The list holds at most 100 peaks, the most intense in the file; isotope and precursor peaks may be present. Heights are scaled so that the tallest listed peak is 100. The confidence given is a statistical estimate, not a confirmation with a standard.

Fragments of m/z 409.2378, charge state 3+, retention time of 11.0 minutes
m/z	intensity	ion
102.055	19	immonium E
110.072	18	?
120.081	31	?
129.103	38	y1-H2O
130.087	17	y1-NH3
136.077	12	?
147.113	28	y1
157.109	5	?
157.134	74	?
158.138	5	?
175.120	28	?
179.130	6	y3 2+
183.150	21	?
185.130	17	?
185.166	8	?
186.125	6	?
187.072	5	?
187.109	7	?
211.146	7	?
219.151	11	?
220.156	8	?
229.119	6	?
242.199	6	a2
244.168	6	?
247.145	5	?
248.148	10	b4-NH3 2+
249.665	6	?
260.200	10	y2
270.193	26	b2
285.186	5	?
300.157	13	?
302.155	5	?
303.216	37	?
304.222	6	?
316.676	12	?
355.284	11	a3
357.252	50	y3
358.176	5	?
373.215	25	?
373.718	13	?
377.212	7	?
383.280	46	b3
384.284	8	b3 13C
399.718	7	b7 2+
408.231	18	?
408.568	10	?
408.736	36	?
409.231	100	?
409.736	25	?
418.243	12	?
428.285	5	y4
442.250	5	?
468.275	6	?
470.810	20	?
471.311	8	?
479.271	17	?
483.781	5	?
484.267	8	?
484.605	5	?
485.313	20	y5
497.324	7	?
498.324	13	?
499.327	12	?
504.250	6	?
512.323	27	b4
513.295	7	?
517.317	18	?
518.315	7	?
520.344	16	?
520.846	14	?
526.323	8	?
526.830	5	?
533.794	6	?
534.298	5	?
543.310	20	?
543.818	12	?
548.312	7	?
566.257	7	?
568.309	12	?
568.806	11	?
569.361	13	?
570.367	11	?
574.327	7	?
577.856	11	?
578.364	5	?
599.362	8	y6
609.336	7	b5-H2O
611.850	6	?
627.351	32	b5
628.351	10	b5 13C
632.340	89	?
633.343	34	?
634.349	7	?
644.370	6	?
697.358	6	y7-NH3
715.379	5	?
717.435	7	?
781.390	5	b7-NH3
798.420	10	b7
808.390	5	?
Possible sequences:
1. RILEDNGAPIK | confident
Modifications: none
Molecular formula: C53H92N16O17
Calculated mass: 1224.6826 Da
Mass error: +7.3 ppm
Intensity explained: 28%
Backbone bonds with an ion: 9 of 10
Precursor neutral mass: 1224.692 Da
Order not fixed by the main ion series: R1-I2

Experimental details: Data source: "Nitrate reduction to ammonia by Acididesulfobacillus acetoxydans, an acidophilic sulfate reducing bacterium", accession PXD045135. The sample material stems from Acididesulfobacillus acetoxydans. Recorded for this sample: strain: DSM 29876; material: cells; medium: anoxic basal medium with glycerol and yeast extract; time: mid-exponential phase; treatment: nitrate as electron acceptor (20 mM nitrate). Digestion protease: trypsin. Fragmentation: HCD; instrument: Orbitrap Exploris 480.